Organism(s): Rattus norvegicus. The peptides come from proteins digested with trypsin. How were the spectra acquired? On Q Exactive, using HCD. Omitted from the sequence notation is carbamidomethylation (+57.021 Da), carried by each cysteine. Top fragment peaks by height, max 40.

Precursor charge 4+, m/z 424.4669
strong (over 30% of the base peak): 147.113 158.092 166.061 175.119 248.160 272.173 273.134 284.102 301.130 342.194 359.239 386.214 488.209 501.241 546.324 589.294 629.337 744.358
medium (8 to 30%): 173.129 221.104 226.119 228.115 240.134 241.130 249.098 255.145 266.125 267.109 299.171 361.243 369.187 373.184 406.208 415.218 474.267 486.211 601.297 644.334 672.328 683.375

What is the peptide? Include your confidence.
{"VKEHQESLDKDNPR": "near certain, 99%"}

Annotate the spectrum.
- y1, 175.119
- y2, 272.173
- y3, 386.214
- y4, 501.241
- y5, 629.337
- y6, 744.358
- y10(2+), 601.297
- y1-17, 158.092
- y2-17, 255.145
- y3-17, 369.187
- b10-17(2+), 589.294

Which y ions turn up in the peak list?
y1, y2, y3, y4, y5, y6 and y10.

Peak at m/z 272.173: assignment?
The m/z 272.173 peak is y2, meaning the last 2 residues (PR), charge 1+.